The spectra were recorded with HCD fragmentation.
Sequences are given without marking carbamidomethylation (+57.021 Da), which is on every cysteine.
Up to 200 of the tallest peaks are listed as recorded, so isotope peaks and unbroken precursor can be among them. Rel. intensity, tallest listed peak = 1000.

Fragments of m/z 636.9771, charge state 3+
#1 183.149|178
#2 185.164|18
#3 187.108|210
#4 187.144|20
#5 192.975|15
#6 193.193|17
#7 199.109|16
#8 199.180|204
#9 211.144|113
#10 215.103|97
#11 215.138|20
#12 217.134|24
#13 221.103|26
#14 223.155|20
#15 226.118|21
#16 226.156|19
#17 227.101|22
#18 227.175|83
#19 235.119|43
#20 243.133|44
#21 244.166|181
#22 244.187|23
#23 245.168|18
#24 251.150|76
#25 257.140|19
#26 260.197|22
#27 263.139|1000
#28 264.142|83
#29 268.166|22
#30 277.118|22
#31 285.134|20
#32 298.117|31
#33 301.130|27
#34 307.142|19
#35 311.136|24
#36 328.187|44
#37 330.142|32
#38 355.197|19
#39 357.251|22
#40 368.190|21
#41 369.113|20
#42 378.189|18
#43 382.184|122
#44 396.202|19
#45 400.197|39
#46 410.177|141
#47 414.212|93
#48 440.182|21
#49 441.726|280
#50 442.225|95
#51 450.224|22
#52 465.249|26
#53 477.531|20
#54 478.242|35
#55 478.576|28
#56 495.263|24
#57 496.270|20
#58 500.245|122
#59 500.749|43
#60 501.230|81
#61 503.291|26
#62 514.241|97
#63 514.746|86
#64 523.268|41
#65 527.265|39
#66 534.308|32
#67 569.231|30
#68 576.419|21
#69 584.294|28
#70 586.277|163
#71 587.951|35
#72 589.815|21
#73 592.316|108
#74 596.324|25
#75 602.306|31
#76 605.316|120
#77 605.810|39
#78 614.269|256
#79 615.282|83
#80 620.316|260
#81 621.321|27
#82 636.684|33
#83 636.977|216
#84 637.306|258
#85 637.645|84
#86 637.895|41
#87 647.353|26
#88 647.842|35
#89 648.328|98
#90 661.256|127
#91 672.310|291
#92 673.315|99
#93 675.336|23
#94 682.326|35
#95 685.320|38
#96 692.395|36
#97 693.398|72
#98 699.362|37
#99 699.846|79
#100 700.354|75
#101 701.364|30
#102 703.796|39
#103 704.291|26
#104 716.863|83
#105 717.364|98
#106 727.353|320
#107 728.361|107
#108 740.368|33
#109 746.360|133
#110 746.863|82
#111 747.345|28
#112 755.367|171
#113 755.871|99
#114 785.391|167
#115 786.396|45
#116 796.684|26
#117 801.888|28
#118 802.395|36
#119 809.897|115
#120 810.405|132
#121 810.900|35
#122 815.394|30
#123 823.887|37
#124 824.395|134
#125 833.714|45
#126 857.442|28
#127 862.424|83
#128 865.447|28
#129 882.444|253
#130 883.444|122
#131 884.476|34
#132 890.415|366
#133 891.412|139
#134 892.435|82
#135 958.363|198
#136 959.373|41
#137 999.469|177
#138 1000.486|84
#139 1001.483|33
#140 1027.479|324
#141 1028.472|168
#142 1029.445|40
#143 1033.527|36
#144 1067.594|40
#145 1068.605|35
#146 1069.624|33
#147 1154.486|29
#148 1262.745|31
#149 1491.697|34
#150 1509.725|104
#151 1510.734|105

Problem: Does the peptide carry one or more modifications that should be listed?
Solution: Yes - cyclisation to pyroglutamate on the N-terminus.

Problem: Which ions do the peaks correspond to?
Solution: y(2) +PF 263.14, y(3) +H 400.20, y(5) +SQ 615.28, y(6) +G 672.31, y(7) +L 785.39, y(8) +P 882.44, y(8) 2+ 441.73, y(11) 2+ +LYH 648.33, y(12) 2+ +H 716.86, y(13) 3+ +F 527.27, b(3) +[-17.0265]-QAF 330.14, b(5) +FH 614.27, b(6) +L 727.35, b(7) +Y 890.42, b(8) +H 1027.48, b(8) 2+ 514.24, b(13) 1509.73, b(13) 2+ 755.37, b(14) 2+ +H 823.89, y(3)-H2O 382.18, b(12)-H2O 2+ 682.33, b(13)-H2O 1491.70, b(13)-H2O 2+ 746.36, a(5) 586.28, a(6) 699.36, a(7) 862.42, p 3+ 636.98, int. PL-CO 183.15, int. PL 211.14, int. HL-CO 223.16, int. HP 235.12, int. HL 251.15, int. FH-CO 257.14, int. PLG 268.17, int. FH 285.13, int. YH 301.13, int. PLGS 355.20, int. GSQH 410.18, int. HLY 414.21, int. PLGSQH 620.32, y(2) 13C 264.14, y(8) 2+ 13C 442.23, b(8) 2+ 13C 514.75, int. PLGSQH 13C 621.32, p 3+ 13C 637.31, p 3+ 13C2 637.65, y(6) 13C 673.32, y(12) 2+ 13C 717.36, b(6) 13C 728.36, b(13)-H2O 2+ 13C 746.86, b(13) 2+ 13C 755.87, y(7) 13C 786.40, y(8) 13C 883.44, b(7) 13C 891.41, b(13) 13C 1510.73

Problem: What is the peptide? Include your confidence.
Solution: [-17.0265]-QAFFHLYHPLGSQHPF
Conf.: 99%